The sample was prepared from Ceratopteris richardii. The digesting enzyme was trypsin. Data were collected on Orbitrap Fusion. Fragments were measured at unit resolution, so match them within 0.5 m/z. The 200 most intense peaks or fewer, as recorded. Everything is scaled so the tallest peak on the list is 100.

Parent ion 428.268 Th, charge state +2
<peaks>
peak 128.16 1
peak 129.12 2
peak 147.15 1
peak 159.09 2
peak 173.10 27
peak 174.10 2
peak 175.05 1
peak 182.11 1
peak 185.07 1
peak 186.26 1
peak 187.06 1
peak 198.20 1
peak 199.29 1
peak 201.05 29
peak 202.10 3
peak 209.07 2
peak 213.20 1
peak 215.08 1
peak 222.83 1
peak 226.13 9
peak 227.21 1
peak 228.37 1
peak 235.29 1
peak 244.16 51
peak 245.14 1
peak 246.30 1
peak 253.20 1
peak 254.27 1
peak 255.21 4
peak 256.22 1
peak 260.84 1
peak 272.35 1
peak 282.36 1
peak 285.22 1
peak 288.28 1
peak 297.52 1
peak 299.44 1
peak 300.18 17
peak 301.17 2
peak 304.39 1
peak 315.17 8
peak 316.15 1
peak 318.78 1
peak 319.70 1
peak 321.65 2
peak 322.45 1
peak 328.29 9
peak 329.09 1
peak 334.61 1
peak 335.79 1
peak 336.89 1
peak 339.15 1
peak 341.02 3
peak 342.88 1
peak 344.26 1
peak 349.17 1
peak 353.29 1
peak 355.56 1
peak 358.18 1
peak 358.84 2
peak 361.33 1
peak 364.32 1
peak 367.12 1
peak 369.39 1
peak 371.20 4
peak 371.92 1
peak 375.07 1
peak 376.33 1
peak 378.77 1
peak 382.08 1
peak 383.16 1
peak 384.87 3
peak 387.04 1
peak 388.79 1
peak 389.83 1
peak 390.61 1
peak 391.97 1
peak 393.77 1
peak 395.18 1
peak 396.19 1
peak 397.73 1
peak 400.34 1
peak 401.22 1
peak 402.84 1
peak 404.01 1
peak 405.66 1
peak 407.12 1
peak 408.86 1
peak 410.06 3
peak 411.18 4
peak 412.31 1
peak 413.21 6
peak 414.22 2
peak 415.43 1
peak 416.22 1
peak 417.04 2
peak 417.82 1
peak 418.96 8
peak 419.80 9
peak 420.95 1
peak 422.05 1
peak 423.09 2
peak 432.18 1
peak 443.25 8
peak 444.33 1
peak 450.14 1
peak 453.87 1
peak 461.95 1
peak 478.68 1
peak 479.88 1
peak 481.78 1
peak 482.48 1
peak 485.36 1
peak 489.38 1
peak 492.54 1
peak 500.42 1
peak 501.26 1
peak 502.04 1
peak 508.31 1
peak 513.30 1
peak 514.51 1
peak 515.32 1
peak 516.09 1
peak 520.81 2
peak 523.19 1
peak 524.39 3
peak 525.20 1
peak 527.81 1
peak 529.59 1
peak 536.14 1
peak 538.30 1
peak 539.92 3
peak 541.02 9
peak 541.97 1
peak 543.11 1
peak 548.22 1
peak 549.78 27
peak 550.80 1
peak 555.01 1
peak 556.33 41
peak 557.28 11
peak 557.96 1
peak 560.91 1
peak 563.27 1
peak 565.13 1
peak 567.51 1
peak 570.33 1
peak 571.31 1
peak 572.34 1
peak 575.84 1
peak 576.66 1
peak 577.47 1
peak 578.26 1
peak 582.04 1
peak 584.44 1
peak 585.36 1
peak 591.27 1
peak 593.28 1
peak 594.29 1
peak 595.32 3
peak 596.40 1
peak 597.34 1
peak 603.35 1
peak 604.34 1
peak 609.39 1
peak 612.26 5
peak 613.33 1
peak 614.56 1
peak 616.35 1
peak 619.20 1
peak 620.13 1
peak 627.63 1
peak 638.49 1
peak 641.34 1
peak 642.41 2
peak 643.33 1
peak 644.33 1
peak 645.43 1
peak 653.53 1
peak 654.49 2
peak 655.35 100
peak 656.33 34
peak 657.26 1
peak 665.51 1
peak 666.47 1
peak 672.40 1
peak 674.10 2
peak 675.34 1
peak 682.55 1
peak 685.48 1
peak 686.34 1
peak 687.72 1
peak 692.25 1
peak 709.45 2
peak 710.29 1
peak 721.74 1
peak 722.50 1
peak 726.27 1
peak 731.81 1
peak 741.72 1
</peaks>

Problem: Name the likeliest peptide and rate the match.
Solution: SLVLQAPK (confidence 0.99)

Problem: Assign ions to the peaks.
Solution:
m/z 129.12: y1-H2O
m/z 173.10: a2
m/z 201.05: b2
m/z 226.13: y2-H2O
m/z 244.16: y2
m/z 300.18: b3
m/z 315.17: y3
m/z 328.29: y6 2+
m/z 384.87: y7 2+
m/z 413.21: b4
m/z 414.22: b4 isotope
m/z 443.25: y4
m/z 444.33: y4 isotope
m/z 524.39: b5-NH3
m/z 525.20: b5-NH3 isotope
m/z 556.33: y5
m/z 557.28: y5 isotope
m/z 595.32: b6-NH3
m/z 596.40: b6-NH3 isotope
m/z 612.26: b6
m/z 613.33: b6 isotope
m/z 655.35: y6
m/z 656.33: y6 isotope